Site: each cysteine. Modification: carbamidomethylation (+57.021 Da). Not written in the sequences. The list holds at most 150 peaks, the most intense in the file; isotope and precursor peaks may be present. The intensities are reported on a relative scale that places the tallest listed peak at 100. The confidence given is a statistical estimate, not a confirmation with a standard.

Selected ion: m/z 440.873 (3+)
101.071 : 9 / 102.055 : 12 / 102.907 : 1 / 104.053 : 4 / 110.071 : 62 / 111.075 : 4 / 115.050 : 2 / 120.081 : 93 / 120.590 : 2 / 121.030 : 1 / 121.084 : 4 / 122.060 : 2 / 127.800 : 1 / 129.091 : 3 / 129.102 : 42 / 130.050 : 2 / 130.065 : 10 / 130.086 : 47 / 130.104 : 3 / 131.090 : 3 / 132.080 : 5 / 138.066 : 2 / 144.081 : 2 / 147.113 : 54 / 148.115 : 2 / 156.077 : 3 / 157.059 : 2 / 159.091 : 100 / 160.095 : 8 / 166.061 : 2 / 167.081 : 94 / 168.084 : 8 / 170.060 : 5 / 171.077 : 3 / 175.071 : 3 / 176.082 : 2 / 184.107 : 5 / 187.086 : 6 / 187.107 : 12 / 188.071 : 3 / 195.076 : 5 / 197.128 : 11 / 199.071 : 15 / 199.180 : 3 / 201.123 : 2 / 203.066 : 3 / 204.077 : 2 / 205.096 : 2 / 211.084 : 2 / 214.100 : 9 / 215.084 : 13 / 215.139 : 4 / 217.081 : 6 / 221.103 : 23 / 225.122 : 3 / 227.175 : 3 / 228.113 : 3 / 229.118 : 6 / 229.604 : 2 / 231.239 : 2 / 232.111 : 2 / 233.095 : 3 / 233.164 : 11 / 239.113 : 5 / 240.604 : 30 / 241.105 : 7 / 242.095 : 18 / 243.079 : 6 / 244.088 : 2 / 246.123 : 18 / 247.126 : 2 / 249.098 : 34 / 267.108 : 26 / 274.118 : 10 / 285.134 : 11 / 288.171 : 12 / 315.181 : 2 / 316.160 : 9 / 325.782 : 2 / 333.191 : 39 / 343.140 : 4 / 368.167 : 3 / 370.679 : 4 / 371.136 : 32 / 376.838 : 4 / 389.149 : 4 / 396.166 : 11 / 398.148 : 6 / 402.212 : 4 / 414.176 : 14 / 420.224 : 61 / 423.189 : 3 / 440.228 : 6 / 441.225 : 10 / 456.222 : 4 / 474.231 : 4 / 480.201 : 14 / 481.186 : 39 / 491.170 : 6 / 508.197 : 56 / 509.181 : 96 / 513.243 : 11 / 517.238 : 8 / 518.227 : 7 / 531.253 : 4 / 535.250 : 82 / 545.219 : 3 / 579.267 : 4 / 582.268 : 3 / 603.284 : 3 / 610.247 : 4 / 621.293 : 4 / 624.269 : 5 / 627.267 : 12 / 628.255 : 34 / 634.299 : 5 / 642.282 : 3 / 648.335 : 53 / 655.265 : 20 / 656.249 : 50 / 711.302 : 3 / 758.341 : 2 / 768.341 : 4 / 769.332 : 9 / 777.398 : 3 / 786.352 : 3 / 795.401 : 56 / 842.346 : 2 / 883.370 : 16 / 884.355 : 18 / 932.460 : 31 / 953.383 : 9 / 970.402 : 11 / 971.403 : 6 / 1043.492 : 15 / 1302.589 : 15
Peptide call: QMEHFLDSWK (99%)
Mods: none; Chemical formula: C60H85N15O17S; Theoretical neutral mass: 1319.5969 Da; Intensity explained: 70%; Bond coverage: 8 of 9; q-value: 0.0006; Precursor neutral mass: 1319.597 Da; Stretches of unproven order: Q1-M2
Peaks accounted for:
- y1, 147.113
- y2, 333.191
- y3, 420.224
- y4, 535.250
- y5, 648.335
- y6, 795.401
- y7, 932.460
- y8++, 531.253
- b3, 389.149
- b6, 786.352
- y1-H2O, 129.102
- y1-NH3, 130.086
- y2-H2O, 315.181
- y3-H2O, 402.212
- y4-H2O, 517.238
- y4-NH3, 518.227
- y6-H2O, 777.398
- y8-H2O, 1043.492
- b2-H2O, 242.095
- b2-NH3, 243.079
- b3-H2O, 371.136
- b4-H2O, 508.197
- b4-NH3, 509.181
- b5-H2O, 655.265
- b5-NH3, 656.249
- b6-H2O, 768.341
- b6-NH3, 769.332
- b7-H2O, 883.370
- b7-NH3, 884.355
- b8-H2O, 970.402
- a1, 101.071
- a2, 232.111
- internal DS-CO, 175.071
- internal LD-CO, 201.123
- internal DS, 203.066
- internal LD, 229.118
- internal EH-CO, 239.113
- internal SW-CO, 246.123
- internal EH-H2O, 249.098
- internal EH, 267.108
- internal SW, 274.118
- internal HF, 285.134
- internal EHF-H2O, 396.166
- internal MEH, 398.148
- internal EHF, 414.176
- internal HFLD, 513.243
- internal MEHF, 545.219
- immonium E, 102.055
- immonium M, 104.053
- immonium H, 110.071
- immonium F, 120.081
- immonium W, 159.091
- immonium H isotope, 111.075
- immonium F isotope, 121.084
- y1-NH3 isotope, 131.090
- y1 isotope, 148.115
- immonium W isotope, 160.095
- internal SW-CO isotope, 247.126
- b8-H2O isotope, 971.403

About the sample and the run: Digest: trypsin. Spectrometer: Orbitrap Fusion Lumos.